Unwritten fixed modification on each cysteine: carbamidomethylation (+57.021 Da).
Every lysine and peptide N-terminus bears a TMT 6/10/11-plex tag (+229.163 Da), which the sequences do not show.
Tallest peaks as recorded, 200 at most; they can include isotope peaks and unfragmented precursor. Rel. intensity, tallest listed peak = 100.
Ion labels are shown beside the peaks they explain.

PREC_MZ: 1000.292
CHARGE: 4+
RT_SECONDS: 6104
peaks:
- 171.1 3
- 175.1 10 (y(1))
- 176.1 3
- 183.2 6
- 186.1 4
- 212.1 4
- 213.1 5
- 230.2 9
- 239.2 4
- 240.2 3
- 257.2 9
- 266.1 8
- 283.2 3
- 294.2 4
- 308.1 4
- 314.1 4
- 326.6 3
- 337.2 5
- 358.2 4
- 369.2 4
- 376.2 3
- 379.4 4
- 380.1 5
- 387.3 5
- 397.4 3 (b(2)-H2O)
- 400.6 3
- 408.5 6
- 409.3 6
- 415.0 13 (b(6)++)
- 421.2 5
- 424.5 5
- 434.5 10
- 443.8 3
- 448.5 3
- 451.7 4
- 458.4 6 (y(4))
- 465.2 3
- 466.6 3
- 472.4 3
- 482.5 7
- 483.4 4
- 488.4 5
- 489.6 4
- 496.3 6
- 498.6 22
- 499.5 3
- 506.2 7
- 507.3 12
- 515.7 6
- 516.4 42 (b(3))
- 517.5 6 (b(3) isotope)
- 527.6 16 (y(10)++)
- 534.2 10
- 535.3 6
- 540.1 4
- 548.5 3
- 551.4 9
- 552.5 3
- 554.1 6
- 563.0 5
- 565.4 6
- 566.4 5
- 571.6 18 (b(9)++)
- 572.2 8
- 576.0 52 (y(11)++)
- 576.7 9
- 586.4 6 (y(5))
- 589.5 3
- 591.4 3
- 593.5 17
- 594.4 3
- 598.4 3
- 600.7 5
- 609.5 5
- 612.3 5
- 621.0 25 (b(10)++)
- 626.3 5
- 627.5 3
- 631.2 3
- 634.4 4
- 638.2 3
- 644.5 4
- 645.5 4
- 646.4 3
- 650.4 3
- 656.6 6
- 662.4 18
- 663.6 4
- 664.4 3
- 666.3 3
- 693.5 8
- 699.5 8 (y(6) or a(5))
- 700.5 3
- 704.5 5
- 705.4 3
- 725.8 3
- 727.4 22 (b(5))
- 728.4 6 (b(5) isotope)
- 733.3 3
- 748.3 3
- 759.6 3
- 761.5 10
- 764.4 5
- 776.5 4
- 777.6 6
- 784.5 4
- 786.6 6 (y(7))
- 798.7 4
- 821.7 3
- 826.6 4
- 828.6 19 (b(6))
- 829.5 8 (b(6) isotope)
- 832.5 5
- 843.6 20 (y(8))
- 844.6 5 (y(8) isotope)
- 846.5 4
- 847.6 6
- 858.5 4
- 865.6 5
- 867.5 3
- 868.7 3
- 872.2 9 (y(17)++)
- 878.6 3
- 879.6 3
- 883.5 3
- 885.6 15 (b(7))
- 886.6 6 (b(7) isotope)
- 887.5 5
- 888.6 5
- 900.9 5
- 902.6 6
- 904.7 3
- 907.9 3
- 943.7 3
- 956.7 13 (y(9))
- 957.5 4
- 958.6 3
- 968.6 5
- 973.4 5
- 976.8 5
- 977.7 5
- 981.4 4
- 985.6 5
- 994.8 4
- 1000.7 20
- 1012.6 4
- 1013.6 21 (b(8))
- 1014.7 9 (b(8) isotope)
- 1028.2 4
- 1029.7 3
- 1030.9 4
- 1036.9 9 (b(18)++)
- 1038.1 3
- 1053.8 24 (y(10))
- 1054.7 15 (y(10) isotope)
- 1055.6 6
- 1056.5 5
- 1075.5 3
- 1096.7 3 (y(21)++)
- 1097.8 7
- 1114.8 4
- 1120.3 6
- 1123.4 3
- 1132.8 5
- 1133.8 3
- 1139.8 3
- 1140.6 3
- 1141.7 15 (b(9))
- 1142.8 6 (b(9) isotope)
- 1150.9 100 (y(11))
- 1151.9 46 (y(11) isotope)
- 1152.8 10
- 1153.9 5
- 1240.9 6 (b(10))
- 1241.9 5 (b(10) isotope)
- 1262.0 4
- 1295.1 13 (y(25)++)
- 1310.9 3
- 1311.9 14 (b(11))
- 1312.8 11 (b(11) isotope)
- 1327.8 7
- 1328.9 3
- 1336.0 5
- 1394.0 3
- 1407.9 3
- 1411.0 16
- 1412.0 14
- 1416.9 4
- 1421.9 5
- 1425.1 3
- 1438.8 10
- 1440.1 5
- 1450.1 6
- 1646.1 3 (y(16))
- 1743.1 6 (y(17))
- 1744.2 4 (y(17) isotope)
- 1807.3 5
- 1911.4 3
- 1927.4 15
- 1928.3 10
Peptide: QGTPNTGQQVAVPDLAHQPSPPVNGQPPLGSLQALVR [high, 98%]
Modifications: only the fixed ones
Matched intensity: 44%
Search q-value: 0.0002
Organism: Homo sapiens

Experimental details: This sample is of Homo sapiens origin. The digestion used trypsin. Mass spectrometer: Orbitrap Fusion. Fragmentation method: HCD. Fragment masses are of low resolution, good to about 0.5 m/z.